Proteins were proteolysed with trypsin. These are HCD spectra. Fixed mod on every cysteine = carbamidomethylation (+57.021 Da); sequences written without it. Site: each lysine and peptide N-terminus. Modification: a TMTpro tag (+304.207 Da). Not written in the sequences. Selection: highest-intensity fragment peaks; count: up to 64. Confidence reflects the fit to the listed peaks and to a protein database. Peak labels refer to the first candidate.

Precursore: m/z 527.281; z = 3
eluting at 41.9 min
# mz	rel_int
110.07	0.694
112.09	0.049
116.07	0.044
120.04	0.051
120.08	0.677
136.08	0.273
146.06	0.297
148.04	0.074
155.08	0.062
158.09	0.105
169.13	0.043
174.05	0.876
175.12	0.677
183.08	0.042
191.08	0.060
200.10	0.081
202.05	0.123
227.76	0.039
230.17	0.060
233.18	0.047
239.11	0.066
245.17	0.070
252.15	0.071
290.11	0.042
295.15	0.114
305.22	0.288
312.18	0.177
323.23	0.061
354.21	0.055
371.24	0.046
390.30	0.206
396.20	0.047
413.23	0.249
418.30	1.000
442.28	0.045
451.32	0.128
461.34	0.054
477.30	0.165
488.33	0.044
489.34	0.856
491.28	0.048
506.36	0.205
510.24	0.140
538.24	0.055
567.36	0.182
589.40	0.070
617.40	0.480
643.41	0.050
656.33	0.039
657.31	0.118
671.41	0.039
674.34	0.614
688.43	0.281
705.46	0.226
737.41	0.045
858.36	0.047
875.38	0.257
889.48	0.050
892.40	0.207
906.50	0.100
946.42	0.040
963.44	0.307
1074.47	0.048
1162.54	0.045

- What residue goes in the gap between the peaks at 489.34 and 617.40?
  With a residue mass of 128.06, glutamine (Q) matches the gap of 128.06.

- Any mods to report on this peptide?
  Yes, the peptide carries dioxidation on W5.

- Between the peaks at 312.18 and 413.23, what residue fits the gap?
  Difference 101.05, in line with threonine (T) (residue mass 101.05).

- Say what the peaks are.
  {"175.12": "y1", "312.18": "y2", "413.23": "y3", "674.34": "y5", "892.40": "y6", "963.44": "y7", "1162.54": "y9", "418.30": "b1", "489.34": "b2", "617.40": "b3", "688.43": "b4", "906.50": "b5", "158.09": "y1-NH3", "295.15": "y2-NH3", "396.20": "y3-NH3", "510.24": "y4-NH3", "656.33": "y5-H2O", "657.31": "y5-NH3", "875.38": "y6-NH3", "946.42": "y7-NH3", "1074.47": "y8-NH3", "671.41": "b4-NH3", "889.48": "b5-NH3", "390.30": "a1", "461.34": "a2", "589.40": "a3", "200.10": "internal AQ", "239.11": "internal TH", "290.11": "internal AW(diox)", "110.07": "Imm-H", "112.09": "Imm-R-NH3", "120.08": "Imm-F", "305.22": "tag ion"}

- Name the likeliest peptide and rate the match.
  {"LAQAW(diox)FNTHR": "probable, 90%"}

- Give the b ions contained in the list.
  b1, b2, b3, b4 and b5.

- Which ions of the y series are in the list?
  y1, y2, y3, y5, y6, y7 and y9.

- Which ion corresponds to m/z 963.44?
  The ion observed at m/z 963.44 is y7. It represents the last 7 residues (AWFNTHR), charge 1+.